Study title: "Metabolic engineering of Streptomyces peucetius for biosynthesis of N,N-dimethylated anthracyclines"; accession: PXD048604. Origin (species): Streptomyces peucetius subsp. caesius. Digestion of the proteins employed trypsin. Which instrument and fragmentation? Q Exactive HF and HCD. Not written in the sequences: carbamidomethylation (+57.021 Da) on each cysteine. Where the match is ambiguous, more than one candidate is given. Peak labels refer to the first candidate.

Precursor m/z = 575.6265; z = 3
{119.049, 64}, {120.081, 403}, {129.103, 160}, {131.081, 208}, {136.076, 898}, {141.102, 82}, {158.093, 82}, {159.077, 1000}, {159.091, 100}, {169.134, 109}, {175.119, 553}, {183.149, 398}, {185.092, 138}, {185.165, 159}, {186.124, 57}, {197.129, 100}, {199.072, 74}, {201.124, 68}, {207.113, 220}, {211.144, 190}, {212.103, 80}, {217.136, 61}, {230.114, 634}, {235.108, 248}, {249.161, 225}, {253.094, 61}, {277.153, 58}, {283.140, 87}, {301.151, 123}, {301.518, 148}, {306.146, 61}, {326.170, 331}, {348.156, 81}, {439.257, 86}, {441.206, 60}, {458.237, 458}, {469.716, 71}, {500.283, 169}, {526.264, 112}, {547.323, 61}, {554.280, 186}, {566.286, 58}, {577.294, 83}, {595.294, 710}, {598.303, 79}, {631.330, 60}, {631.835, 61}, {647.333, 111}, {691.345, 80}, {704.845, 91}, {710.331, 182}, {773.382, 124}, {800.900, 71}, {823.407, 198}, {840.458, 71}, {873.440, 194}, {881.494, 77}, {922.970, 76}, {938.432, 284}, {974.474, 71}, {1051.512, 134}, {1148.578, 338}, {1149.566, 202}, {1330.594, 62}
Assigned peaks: 175.12 [y1]; 458.24 [y4]; 595.29 [y5]; 710.33 [y6]; 823.41 [y7]; 938.43 [y8]; 469.72 [y8^2]; 1051.51 [y9]; 526.26 [y9^2]; 1148.58 [y10]; 631.33 [y11^2]; 159.08 [b2]; 230.11 [b3]; 301.15 [b4]; 577.29 [b6]; 158.09 [y1-NH3]; 441.21 [y4-NH3]; 566.29 [y10-NH3^2]; 212.10 [b3-H2O]; 283.14 [b4-H2O]; 131.08 [a2]; 183.15 [internal LP-CO]; 207.11 [internal AY-CO]; 211.14 [internal LP]; 235.11 [internal AY]; 249.16 [internal YL-CO]; 253.09 [internal DH]; 277.15 [internal YL]; 306.15 [internal AAY]; 326.17 [internal PLD]; 439.26 [internal LPLD]; 554.28 [internal PLDLD]; 691.35 [internal PLDLDH]; 136.08 [immonium Y]; 631.84 [y11^2 M+1]
Proposed peptide: TGAAYLPLDLDHPADR
Match confidence: 0.99
Mods: none | Formula: C76H117N21O25 | Theoretical neutral mass: 1723.8529 Da | Precursor mass error: +2.7 ppm | Intensity explained: 73% | Protein's organism: Streptomyces peucetius